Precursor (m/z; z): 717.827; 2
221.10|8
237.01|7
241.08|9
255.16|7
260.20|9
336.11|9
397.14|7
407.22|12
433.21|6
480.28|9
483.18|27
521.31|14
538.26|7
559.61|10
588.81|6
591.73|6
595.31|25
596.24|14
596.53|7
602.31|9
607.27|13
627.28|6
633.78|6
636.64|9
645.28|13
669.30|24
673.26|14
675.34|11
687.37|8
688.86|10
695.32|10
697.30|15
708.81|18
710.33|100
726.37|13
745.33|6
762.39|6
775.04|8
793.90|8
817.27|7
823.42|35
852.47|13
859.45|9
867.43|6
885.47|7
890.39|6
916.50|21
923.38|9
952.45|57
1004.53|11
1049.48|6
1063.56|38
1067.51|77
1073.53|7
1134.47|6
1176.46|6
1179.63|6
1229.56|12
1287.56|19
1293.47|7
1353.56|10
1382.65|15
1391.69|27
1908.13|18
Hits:
#1 FGYDEIDN[Deamidated]GYLK (prob. 0.99)
PTMs: deamidation on N8; Calculated monoisotopic mass: 1433.6351 Da; Intensity explained: 39%; Bonds covered: 8 of 11; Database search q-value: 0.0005; Protein: Peroxisomal acyl-coenzyme A oxidase 1 (ACOX1, Q15067); Protein positions: 230-241; Taxon: Homo sapiens; Neutral mass: 1433.639 Da
Assignments: 260.20 -> y_2, 480.28 -> y_4, 595.31 -> y_5, 607.27 -> y_10-17^2, 708.81 -> parent-18^2, 710.33 -> y_6, 823.42 -> y_7, 952.45 -> y_8, 1049.48 -> y_9-18, 1067.51 -> y_9, 1287.56 -> y_11

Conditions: Sample source (organism): Homo sapiens. Sample details: material: esophageal biopsy. The sample was digested using trypsin. Data acquired on timsTOF Pro 2.